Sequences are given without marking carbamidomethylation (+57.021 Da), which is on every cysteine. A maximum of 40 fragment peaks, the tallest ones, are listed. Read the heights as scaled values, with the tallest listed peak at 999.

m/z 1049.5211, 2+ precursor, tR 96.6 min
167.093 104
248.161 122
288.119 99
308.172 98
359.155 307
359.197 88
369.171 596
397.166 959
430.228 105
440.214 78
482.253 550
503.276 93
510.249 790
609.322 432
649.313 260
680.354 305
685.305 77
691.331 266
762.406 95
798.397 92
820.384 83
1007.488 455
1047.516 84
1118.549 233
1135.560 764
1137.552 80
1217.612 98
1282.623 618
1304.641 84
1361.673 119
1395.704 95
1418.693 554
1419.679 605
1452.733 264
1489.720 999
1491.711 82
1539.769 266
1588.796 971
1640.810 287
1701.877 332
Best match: ATADVTSGLFGAGTSLSNAETK
Confidence: 0.99
Mods: none
Chemical formula: C88H144N24O35
Theoretical neutral mass: 2097.0226 Da
Cleavages seen: 11 of 21
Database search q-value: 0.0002
Organism: Nematostella vectensis
Observed mass: 2097.028 Da
Order not fixed by the main ion series: A1-D4, G11-A12, G13-S15, S17-E20, T21-K22
Assignments: 248.16 = y2 | 649.31 = y6 | 762.41 = y7 | 1007.49 = y10 | 1135.56 = y12 | 1282.62 = y13 | 1395.70 = y14 | 1452.73 = y15 | 1539.77 = y16 | 1640.81 = y17 | 359.16 = b4 | 359.20 = y3-18 | 430.23 = y4-18 | 440.21 = b5-18 | 685.31 = b8-18 | 798.40 = b9-18 | 288.12 = int TAD

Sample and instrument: The sample comes from Nematostella vectensis. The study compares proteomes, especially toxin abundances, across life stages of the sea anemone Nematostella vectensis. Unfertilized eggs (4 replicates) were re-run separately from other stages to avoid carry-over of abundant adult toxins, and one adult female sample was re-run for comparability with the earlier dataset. The peptides result from digestion with trypsin. Recorded with HCD fragmentation (instrument: Q Exactive).